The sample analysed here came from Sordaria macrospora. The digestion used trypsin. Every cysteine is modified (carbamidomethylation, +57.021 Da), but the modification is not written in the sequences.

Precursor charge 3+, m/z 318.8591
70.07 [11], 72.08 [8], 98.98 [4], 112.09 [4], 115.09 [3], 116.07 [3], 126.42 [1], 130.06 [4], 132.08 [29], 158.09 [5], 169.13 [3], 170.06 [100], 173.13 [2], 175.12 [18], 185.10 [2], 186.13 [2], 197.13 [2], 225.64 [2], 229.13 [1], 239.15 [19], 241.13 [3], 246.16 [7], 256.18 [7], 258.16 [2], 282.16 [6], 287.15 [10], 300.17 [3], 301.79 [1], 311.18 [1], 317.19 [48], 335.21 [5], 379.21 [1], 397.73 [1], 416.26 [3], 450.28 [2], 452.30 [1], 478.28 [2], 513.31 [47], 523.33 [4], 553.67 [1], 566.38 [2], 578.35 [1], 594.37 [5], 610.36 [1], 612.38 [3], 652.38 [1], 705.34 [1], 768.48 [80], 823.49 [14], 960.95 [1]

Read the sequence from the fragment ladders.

Precursor m/z 318.8591 at 3+ works out to 953.555 Da neutral mass.

The y series goes from the C-terminus, and its starting value is water plus a proton (19.018):
y1 175.12: +156.10 = R
y2 246.16: +71.04 = A
y3 317.19: +71.03 = A
y4 416.26: +99.07 = V
y5 513.31: +97.05 = P
y7 768.48: +255.17 = a mass that would fit R + V
From: last y ion; to: whole peptide (MH+); difference: 186.08 = W

Partial sequence: W{255.17}PVAAR.

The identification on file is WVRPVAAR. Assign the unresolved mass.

VR weighs 255.170, for the gap of 255.17.
The peptide's calculated mass is 953.556 Da.

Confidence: 99%
Matched peaks: 70.07 is Imm-P | 72.08 is Imm-V | 112.09 is Imm-R-NH3 | 158.09 is y1-NH3 | 169.13 is internal PV-CO | 175.12 is y1 | 197.13 is internal PV | 229.13 is y2-NH3 | 246.16 is y2 | 256.18 is internal VR | 258.16 is a2 | 300.17 is y3-NH3 | 311.18 is b5-NH3^2 | 317.19 is y3 | 335.21 is y6^2 | 416.26 is y4 | 452.30 is internal VRPV | 513.31 is y5 | 768.48 is y7